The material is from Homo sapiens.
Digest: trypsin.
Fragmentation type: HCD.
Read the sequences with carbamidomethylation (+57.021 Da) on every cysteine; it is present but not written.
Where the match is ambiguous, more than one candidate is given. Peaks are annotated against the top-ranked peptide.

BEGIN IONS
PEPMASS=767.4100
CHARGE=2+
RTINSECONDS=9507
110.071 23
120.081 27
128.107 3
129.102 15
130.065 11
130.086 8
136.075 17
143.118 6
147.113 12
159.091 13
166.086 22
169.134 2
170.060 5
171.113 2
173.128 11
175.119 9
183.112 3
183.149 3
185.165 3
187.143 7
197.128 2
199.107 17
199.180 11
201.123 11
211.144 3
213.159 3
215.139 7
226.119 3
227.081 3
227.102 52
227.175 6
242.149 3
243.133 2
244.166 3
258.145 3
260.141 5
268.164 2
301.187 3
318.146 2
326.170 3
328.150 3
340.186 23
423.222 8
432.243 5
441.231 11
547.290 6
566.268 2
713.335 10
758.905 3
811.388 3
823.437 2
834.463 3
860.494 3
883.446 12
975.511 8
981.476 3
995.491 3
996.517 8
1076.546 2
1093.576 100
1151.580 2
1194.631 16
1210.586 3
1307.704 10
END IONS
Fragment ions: 120.081: Imm-F | 136.075: Imm-Y | 143.118: internal LG-CO | 171.113: internal LG | 175.119: y1 | 183.149: internal PL-CO | 187.143: internal LT-CO | 197.128: internal LT-H2O | 199.107: a2 | 211.144: internal PL | 215.139: internal LT | 227.102: b2 | 243.133: internal EL | 268.164: internal PLG | 340.186: b3 | 423.222: b4-H2O | 441.231: b4 | 547.290: y9++ | 566.268: y4 | 713.335: y5 | 883.446: y7 | 996.517: y8 | 1076.546: y9-NH3 | 1093.576: y9 | 1194.631: y10 | 1307.704: y11
ID: PELTPLGIFYNNR [0.99]
Modifications: none; Intensity explained: 61%; Protein match: Cell surface hyaluronidase CEMIP2 (CEMIP2, Q9UHN6); Measured neutral mass: 1532.805 Da; Residues whose order the peaks leave open: P1-E2, G7-I8, Y10-N12